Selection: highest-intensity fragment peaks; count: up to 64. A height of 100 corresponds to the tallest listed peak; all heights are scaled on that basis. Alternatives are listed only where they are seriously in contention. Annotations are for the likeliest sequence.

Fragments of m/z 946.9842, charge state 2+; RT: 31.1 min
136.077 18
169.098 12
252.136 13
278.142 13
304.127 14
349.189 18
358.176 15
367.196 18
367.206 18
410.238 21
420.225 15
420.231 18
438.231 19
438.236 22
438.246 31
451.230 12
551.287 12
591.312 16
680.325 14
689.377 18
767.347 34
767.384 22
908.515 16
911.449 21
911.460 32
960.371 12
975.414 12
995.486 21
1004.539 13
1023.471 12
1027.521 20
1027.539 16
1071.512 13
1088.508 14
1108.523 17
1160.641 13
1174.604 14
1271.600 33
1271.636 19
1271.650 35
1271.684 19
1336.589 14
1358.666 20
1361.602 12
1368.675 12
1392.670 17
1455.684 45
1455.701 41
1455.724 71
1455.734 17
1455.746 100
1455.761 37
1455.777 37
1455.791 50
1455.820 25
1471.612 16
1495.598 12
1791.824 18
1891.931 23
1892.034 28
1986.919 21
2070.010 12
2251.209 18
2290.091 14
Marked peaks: y3 +AMK (349.189), y5 +TT (551.287), y6 +E (680.325), y7 +S (767.347), y9 +LF (1027.521), y10 +F (1174.604), y11 +P (1271.636), y12 +S (1358.666), y13 +P (1455.724), y17^2+ (911.460), b2 +AP (169.098), b4 +PT (367.196), b5 +A (438.236), b5-18 (420.225), a5 (410.238), int. PSPFLF (689.377)
Candidate peptides:
- APPTAPSPFLFSETTAMK, probability 99%
Mods: none
Elemental formula: C87H133N19O26S
Theoretical neutral mass: 1891.9390 Da
Mass error: +7.8 ppm
Intensity explained: 26%
Cleavages seen: 12 of 17
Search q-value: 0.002
Source protein: Tumor necrosis factor alpha-induced protein 3 (TNFAIP3, P21580)
Taxon: Homo sapiens
Precursor neutral mass: 1891.954 Da
Residues whose order the peaks leave open: P3-T4, L10-F11, A16-K18

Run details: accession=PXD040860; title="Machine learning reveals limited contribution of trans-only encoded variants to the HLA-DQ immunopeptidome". Derived from Homo sapiens. Experimental condition: run type: fraction series; strain: IHW09075; material: HLA-homozygous B lymphoblastoid cells; medium: RPMI with 15% fetal bovine serum and sodium pyruvate; extract: HLA-DQ-bound peptides (SPVL3 antibody affinity eluate); fraction: RP-HPLC fraction 24. These peptides were analyzed without prior protease digestion. What were the spectra measured on? TripleTOF 5600.